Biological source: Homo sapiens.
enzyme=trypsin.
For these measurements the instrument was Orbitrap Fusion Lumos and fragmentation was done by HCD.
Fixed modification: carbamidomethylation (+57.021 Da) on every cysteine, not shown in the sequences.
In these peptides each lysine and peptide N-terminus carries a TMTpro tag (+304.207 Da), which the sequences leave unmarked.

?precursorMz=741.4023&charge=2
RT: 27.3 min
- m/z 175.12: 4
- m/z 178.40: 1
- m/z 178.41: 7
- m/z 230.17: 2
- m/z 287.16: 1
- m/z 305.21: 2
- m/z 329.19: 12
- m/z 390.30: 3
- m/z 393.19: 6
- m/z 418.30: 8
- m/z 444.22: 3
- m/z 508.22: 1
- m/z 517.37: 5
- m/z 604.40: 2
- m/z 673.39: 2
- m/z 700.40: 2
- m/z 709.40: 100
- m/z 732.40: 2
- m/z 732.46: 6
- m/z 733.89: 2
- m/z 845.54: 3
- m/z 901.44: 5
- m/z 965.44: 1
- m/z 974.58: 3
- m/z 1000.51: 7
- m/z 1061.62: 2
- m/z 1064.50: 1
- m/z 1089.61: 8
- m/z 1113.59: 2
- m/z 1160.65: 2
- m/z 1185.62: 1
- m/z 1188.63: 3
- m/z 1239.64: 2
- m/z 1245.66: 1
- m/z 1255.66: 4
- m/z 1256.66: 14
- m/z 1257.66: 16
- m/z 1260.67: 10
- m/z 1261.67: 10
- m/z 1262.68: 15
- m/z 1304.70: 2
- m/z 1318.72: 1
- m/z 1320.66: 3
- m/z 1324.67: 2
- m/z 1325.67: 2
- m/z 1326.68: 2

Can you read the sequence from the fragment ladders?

The precursor is at m/z 741.4023, its charge is 2+, and its neutral mass is 1480.790 Da.

y ladder as read from the C-terminus, with water plus a proton (19.018) as the base:
y1 175.12: +156.10 = R
y3 393.19: +218.07 = possibly A + M(+15.99), or M + S (order not shown)
y4 508.22: +115.03 = D
y(n) 965.44: +457.22 = a stretch of undetermined residues
y(n) 1064.50: +99.06 = V
Step from the final y ion to the whole peptide (MH+): 417.30 = L/I with the terminal +304.21

b series read N-terminus first; origin at a proton (1.007):
b1 418.30: +417.29 = L/I with the terminal +304.21
b2 517.37: +99.07 = V
b3 604.40: +87.03 = S
b4 732.46: +128.06 = Q
b5 845.54: +113.08 = L/I
b6 974.58: +129.04 = E
b7 1089.61: +115.03 = D
b8 1160.65: +71.04 = A
Remaining mass between the last b ion and MH+ - H2O: 303.14 = possibly M(+15.99) + R (order not shown)

The complement of y 175.12 lies 147.03 from b 1160.65: M(+15.99)

Assigned peptide LVSQIEDAM[+15.9949]R, theoretical mass 1480.788 Da. The mass differences alone cannot distinguish L from I.

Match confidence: 0.99
Assigned peaks:
* 175.12 = y1
* 393.19 = y3
* 508.22 = y4
* 965.44 = y8
* 1064.50 = y9
* 418.30 = b1
* 517.37 = b2
* 604.40 = b3
* 732.46 = b4
* 845.54 = b5
* 974.58 = b6
* 1089.61 = b7
* 1160.65 = b8
* 329.19 = y3-CH4SO
* 444.22 = y4-CH4SO
* 901.44 = y8-CH4SO
* 1000.51 = y9-CH4SO
* 390.30 = a1
* 1061.62 = a7
* 709.40 = prec-CH4SO 2+
* 732.40 = prec-H2O 2+
* 305.21 = cleaved tag